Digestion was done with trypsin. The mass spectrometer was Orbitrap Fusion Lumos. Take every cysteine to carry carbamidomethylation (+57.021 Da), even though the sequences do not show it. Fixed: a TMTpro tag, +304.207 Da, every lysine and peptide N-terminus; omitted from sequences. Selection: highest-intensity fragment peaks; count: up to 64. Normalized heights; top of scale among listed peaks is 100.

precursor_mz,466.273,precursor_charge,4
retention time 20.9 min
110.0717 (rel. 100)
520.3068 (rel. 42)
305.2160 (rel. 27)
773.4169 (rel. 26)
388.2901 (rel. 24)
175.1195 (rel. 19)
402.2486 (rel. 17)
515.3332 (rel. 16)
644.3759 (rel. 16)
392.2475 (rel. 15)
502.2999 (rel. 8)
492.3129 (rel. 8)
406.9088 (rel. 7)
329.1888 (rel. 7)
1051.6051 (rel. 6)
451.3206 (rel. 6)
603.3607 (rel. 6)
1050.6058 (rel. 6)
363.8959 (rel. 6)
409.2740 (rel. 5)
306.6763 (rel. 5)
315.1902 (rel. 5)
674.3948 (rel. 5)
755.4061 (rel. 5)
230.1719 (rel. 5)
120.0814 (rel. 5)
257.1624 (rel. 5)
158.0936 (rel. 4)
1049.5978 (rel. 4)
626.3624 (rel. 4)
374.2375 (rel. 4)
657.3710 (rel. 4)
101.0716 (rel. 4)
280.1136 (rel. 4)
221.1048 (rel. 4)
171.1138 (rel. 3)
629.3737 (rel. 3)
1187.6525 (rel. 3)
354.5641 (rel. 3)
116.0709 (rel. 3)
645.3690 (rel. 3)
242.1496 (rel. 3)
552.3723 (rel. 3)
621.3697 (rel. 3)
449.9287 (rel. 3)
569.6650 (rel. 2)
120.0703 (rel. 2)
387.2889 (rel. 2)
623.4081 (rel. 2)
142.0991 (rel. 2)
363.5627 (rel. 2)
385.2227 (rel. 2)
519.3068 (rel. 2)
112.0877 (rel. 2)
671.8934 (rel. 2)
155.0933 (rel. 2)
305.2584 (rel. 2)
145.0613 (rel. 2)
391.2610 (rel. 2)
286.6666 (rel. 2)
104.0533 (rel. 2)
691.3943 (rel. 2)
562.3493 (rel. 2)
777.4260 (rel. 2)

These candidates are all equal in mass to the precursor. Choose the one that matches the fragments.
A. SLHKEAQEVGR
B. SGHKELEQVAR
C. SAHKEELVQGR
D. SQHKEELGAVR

Answer: D, SQHKEELGAVR. Matched b and y ions per candidate: 2 for A, 2 for B, 2 for C and 14 for D.

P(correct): 0.90
Fragment ions:
101.0716	immonium Q
110.0717	immonium H
112.0877	immonium R-17
158.0936	y1-17
171.1138	internal LG
175.1195	y1
242.1496	internal LGA
257.1624	y2-17
305.2160	cleaved tag
329.1888	b3^2+
363.8959	b4^3+
385.2227	y4-17
392.2475	b1
402.2486	y4
406.9088	b5^3+
449.9287	b6^3+
492.3129	a2
502.2999	b2-18
515.3332	y5
520.3068	b2
603.3607	y8^2+
621.3697	parent^3+
626.3624	y6-18
629.3737	a3
644.3759	y6
657.3710	b3
671.8934	y9^2+
691.3943	internal KEE
755.4061	y7-18
773.4169	y7